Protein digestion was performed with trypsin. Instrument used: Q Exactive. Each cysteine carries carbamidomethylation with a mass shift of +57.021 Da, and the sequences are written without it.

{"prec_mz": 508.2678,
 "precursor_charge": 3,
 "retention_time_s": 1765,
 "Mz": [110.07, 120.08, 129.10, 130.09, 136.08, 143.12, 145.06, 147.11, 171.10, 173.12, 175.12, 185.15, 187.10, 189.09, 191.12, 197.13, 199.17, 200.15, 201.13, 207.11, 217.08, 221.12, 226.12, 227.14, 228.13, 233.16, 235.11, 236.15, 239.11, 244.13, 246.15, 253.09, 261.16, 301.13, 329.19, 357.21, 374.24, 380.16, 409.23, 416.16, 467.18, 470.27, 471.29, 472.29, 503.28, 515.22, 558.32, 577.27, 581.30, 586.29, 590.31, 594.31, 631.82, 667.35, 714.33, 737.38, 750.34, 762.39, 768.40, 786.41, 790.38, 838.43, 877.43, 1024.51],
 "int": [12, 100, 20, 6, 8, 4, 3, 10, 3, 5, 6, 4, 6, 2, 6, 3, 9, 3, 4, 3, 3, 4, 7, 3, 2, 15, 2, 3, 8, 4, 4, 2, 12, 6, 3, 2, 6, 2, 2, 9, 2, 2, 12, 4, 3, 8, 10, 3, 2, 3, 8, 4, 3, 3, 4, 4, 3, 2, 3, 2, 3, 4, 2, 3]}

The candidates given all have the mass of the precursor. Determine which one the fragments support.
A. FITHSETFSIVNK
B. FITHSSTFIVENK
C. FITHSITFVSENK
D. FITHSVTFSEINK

The answer is FITHSVTFSEINK, option D.

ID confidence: very strong
Annotation: 110.07 -> immonium H | 120.08 -> immonium F | 129.10 -> y1-H2O | 130.09 -> y1-NH3 | 147.11 -> y1 | 189.09 -> int SE-CO | 207.11 -> int FS-CO | 217.08 -> int SE | 228.13 -> int IN | 233.16 -> a2 | 235.11 -> int FS | 239.11 -> int TH | 261.16 -> b2 | 357.21 -> y3-NH3 | 374.24 -> y3 | 503.28 -> y4 | 581.30 -> y10 2+ | 586.29 -> b5 | 590.31 -> y5 | 631.82 -> b11 2+ | 667.35 -> b6-H2O | 737.38 -> y6 | 768.40 -> b7-H2O | 786.41 -> b7 | 838.43 -> y7 | 1024.51 -> y9